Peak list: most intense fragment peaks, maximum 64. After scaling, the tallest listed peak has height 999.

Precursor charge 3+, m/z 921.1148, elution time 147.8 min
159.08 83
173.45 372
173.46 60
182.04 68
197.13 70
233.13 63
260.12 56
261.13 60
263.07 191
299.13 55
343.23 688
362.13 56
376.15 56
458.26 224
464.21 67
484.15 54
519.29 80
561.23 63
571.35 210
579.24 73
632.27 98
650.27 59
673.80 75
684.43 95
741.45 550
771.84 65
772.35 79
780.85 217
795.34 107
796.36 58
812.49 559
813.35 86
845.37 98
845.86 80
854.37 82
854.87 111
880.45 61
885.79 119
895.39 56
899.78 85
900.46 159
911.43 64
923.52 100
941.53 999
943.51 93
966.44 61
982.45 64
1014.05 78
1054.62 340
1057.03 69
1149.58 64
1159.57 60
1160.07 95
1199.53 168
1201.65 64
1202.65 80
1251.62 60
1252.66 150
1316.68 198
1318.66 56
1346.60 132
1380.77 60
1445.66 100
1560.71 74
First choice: TGTGFDAYKEEFVDM[Oxidation]IEAGILDPVK (99%)
Modifications: oxidation on M15
Backbone bonds with an ion: 18 of 24
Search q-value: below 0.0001
Protein's organism: Enterocloster citroniae
Order taken from the database: T1-G2, G4-F5, K9-E11, P23-K25
Labelled peaks:
159.08 83 b2
173.45 372 unassigned
173.46 60 unassigned
182.04 68 unassigned
197.13 70 internal PV
233.13 63 internal M[Oxidation]I-CO
260.12 56 b3
261.13 60 internal M[Oxidation]I
263.07 191 internal DM[Oxidation]
299.13 55 b4-H2O
343.23 688 y3
362.13 56 unassigned
376.15 56 internal DM[Oxidation]I
458.26 224 y4
464.21 67 b5
484.15 54 unassigned
519.29 80 y10-NH3^2+
561.23 63 b6-H2O
571.35 210 y5
579.24 73 b6
632.27 98 b7-H2O
650.27 59 b7
673.80 75 b12^2+
684.43 95 y6
741.45 550 y7
771.84 65 b14-H2O^2+
772.35 79 unassigned
780.85 217 b14^2+
795.34 107 b8-H2O
796.36 58 unassigned
812.49 559 y8
813.35 86 b8
845.37 98 b15-H2O^2+
845.86 80 b15-NH3^2+
854.37 82 b15^2+
854.87 111 b15^2+ M+1
880.45 61 unassigned
885.79 119 unassigned
895.39 56 unassigned
899.78 85 prec-CH4SO^3+
900.46 159 unassigned
911.43 64 unassigned
923.52 100 y9-H2O
941.53 999 y9
943.51 93 unassigned
966.44 61 b17-H2O^2+
982.45 64 unassigned
1014.05 78 unassigned
1054.62 340 y10
1057.03 69 unassigned
1149.58 64 y20^2+
1159.57 60 unassigned
1160.07 95 unassigned
1199.53 168 b11
1201.65 64 y11
1202.65 80 y11 M+1
1251.62 60 y22^2+
1252.66 150 unassigned
1316.68 198 y12
1318.66 56 unassigned
1346.60 132 b12
1380.77 60 unassigned
1445.66 100 b13
1560.71 74 b14

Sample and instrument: Recorded for this sample: material: cell lysate; treatment: vehicle (DMSO); time: 4 h. Proteins were cut into peptides with trypsin. Acquisition instrument: Orbitrap Fusion.